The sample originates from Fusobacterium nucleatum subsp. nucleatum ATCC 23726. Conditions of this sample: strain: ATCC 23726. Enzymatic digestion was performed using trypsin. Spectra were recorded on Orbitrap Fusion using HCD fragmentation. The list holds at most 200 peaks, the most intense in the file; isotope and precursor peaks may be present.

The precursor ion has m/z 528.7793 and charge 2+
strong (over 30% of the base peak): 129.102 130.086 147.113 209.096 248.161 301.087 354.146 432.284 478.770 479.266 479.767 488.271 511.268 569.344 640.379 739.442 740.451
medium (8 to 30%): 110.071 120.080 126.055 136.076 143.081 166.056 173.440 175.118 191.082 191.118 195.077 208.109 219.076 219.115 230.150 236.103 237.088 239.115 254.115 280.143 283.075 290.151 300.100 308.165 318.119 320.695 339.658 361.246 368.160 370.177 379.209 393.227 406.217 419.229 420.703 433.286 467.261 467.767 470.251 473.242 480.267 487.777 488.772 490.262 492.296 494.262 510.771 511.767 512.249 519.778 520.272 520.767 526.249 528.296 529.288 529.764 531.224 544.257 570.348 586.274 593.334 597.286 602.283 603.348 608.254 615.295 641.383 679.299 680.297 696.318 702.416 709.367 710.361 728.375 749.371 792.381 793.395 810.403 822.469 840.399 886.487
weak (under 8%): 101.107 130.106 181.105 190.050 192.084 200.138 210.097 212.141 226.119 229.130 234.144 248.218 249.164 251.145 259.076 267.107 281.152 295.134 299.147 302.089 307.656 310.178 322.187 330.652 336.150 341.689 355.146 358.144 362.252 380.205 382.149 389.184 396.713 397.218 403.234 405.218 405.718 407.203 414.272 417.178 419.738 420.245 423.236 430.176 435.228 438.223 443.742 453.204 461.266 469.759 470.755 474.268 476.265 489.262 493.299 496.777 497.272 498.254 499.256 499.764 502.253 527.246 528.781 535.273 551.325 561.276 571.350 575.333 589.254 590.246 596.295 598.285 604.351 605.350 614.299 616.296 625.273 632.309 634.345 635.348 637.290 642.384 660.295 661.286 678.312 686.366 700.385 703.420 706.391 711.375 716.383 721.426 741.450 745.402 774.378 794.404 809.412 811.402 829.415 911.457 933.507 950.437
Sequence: (+42.01)-QM(+15.99)VAHALTK, probable
Modifications: acetylation on the N-terminus and oxidation on M2 | Precursor mass error: +0.6 ppm | Bonds covered: 8 of 8 | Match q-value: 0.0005 | Protein: Acyl-CoA dehydrogenase, C-terminal domain protein (acdA, D5REL3) | Protein positions: 295-303 | Organism: Fusobacterium nucleatum
Peak identities:
147.113 y1
248.161 y2
361.246 y3
432.284 y4
569.344 y5
640.379 y6
320.695 y6++
739.442 y7
886.487 y8
443.742 y8++
417.178 b3
625.273 b5
696.318 b6
809.412 b7
129.102 y1-H2O
130.086 y1-NH3
230.150 y2-H2O
414.272 y4-H2O
551.325 y5-H2O
435.228 y8-NH3++
254.115 b2-CH4SO
300.100 b2-H2O
301.087 b2-NH3
561.276 b5-CH4SO
608.254 b5-NH3
678.312 b6-H2O
679.299 b6-NH3
339.658 b6-H2O++
745.402 b7-CH4SO
792.381 b7-NH3
143.081 a1
389.184 a3
597.286 a5
519.778 precursor-H2O++
520.272 precursor-NH3++
528.781 precursor++
280.143 int(AHA)
322.187 int(HAL)
379.209 int(VAHA)
393.227 int(AHAL)
423.236 int(HALT)
101.107 imm. K
110.071 imm. H
130.106 y1-H2O isotope
249.164 y2 isotope
302.089 b2-NH3 isotope
362.252 y3 isotope
433.286 y4 isotope
570.348 y5 isotope
571.350 y5 2nd isotope
598.285 a5 isotope
641.383 y6 isotope
642.384 y6 2nd isotope
680.297 b6-NH3 isotope
740.451 y7 isotope
741.450 y7 2nd isotope